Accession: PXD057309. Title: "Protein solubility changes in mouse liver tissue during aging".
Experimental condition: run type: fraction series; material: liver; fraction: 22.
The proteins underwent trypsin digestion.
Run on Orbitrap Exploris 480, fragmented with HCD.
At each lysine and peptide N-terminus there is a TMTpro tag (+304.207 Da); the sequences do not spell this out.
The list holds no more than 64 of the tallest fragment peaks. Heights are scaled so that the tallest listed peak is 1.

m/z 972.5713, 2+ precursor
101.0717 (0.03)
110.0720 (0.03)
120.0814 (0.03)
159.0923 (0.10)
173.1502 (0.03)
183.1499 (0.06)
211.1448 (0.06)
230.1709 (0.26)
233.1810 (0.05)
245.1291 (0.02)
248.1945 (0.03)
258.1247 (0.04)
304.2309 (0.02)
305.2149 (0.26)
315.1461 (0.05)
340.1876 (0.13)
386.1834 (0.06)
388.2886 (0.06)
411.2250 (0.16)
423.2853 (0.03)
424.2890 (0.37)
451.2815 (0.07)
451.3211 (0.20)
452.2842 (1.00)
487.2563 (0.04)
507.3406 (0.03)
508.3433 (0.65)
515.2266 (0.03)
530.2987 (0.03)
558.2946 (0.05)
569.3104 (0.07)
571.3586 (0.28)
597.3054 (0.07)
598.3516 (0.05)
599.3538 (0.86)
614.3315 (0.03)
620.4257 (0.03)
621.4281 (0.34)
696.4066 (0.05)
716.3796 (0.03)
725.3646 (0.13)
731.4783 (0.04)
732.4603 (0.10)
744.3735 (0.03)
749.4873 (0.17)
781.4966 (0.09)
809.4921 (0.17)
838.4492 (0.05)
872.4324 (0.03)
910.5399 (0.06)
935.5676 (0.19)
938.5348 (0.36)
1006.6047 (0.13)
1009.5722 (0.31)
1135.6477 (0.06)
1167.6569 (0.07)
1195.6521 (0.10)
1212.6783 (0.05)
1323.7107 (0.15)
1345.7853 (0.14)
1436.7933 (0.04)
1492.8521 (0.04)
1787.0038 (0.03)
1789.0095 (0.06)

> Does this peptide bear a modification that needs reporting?
None to report.

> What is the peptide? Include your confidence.
  FFPLEAWQIGK (confidence 99%)

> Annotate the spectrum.
imm Q at 101.0717, imm F at 120.0814, imm W at 159.0923, int. PL-CO at 183.1499, int. PL at 211.1448, int. FP at 245.1291, int. AW at 258.1247, intact tag at 305.2149, int. WQ at 315.1461, int. PLE at 340.1876, int. AWQ at 386.1834, int. PLEA at 411.2250, a1 at 424.2890, y1 at 451.3211, b1 at 452.2842, int. FPLE at 487.2563, y2 at 508.3433, int. EAWQ at 515.2266, a2 at 571.3586, int. PLEAW at 597.3054, b2 at 599.3538, y3 at 621.4281, b3 at 696.4066, int. PLEAWQ at 725.3646, y4-H2O at 731.4783, y4-NH3 at 732.4603, y4 at 749.4873, a4 at 781.4966, b4 at 809.4921, a5 at 910.5399, y5 at 935.5676, b5 at 938.5348, y6 at 1006.6047, b6 at 1009.5722, y7 at 1135.6477, a7 at 1167.6569, b7 at 1195.6521, b8 at 1323.7107, y9 at 1345.7853, b9 at 1436.7933, y10 at 1492.8521

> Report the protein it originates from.
D-dopachrome decarboxylase (Ddt, O35215), residues 100 to 110; number of other genes with the same peptide: 1.